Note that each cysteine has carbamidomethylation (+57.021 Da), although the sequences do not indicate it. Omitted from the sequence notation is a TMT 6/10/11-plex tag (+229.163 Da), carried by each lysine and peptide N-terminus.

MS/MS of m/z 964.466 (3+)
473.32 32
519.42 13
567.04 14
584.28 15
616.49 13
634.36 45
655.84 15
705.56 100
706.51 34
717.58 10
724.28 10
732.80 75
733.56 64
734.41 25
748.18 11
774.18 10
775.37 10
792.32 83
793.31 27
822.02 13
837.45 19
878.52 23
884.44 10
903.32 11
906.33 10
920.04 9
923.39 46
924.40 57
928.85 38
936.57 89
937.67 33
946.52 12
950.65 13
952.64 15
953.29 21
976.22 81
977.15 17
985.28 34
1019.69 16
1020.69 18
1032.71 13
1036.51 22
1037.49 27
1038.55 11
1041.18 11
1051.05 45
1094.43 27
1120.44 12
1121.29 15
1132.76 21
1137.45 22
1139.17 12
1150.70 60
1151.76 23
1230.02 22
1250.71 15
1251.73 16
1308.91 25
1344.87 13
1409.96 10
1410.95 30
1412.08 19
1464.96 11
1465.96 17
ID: N[Deamidated]DYTLVTIGDDGFLTLMSADNETR
Confidence in the match: fairly confident, 95%
Mods: deamidation on N1; Chemical formula: C121[13C]4H196N29[15N]O46S; Theoretical neutral mass: 2890.3745 Da; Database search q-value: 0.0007; Source protein: Eukaryotic translation initiation factor 5A (PAPYR_5314, A0ABQ8UHU4); Location: 90-113; Protein's organism: Paratrimastix pyriformis; Neutral mass: 2890.376 Da
Fragment matches:
y4: 519.42
y5: 634.36
y6: 705.56
y6 13C: 706.51
b4: 724.28
b12++: 748.18
y7-NH3: 775.37
y7: 792.32
y7 13C: 793.31
b5: 837.45
y8-NH3: 906.33
y8: 923.39
b15++: 928.85
b6: 936.57
b6 13C: 937.67
b16-H2O++: 976.22
b16++: 985.28
y9: 1036.51
b7: 1037.49
b7 13C: 1038.55
b18++: 1094.43
b8-H2O: 1132.76
y10: 1137.45
b8: 1150.70
b8 13C: 1151.76
y11: 1250.71
b22++: 1308.91

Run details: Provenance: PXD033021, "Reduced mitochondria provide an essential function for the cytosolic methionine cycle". The sample analysed here came from Paratrimastix pyriformis. Sample details: material: cells; tmt channels: differential centrifugation subcellular fractions (LOPIT). Digestion was done with trypsin. Spectra were acquired by CID fragmentation; the instrument was Orbitrap Fusion. Fragments were measured at unit resolution, so match them within 0.5 m/z.